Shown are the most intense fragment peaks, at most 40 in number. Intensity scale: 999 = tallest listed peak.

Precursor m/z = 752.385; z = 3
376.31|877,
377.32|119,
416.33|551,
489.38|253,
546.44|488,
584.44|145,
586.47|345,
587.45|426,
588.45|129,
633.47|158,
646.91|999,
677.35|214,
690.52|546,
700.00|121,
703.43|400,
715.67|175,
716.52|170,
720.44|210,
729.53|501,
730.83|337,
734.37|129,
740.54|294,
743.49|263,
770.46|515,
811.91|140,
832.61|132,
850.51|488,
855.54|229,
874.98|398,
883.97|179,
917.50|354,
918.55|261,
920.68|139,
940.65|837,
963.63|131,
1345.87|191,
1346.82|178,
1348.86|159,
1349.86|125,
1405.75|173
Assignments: b9(2+) = 646.91 | y1 = 376.31 | b15(2+) = 940.65 | b2 = 416.33 | y5 = 690.52 | b5 = 770.46 | y3 = 546.44 | y6 = 850.51 | b10(2+) = 703.43 | b14-H2O(2+) = 874.98 | y11(2+) = 743.49 | y2 = 489.38 | b13(2+) = 855.54 | b14(2+) = 883.97 | b10 = 1405.75 | y4 = 633.47 | b4 = 584.44 | b12(2+) = 811.91 | y14(2+) = 920.68 | y7 = 963.63 | y11-H2O(2+) = 734.37 | y10(2+) = 700.00 | y1+i = 377.32
Possible identities:
* (tmt)-SVPAWSC(cam)QM(ox)IC(cam)GSGLK(tmt) [0.99]
Modifications: a TMT 6/10/11-plex tag on the N-terminus, carbamidomethylation on C7, oxidation on M9, carbamidomethylation on C11 and a TMT 6/10/11-plex tag on K16
Formula: C91[13C]8H161N23[15N]2O28S3
Calculated monoisotopic mass: 2254.1314 Da
Backbone bonds with an ion: 11 of 15
Protein match: Acetyl-CoA acetyltransferase, cytosolic (ACAT2, Q9BWD1)
Precursor neutral mass: 2254.133 Da
Termini: one end was not made by the enzyme
Residues the ladder does not order: S1-V2, P3-A4, C7-M9

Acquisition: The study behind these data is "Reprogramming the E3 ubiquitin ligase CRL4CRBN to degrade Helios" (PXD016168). The sample originates from Homo sapiens. Recorded for this sample: run type: fraction series; strain: Jurkat; material: cells; health: T-cell acute lymphoblastic leukemia cell line; time: 4 hours; tmt channels: vehicle (DMSO) x3, ALV1 1 µM, ALV2 1 µM; fraction: 22. Protein cleavage by trypsin. Fragmentation: CID; instrument: Orbitrap Fusion Lumos. Fragment tolerance: 0.5 m/z.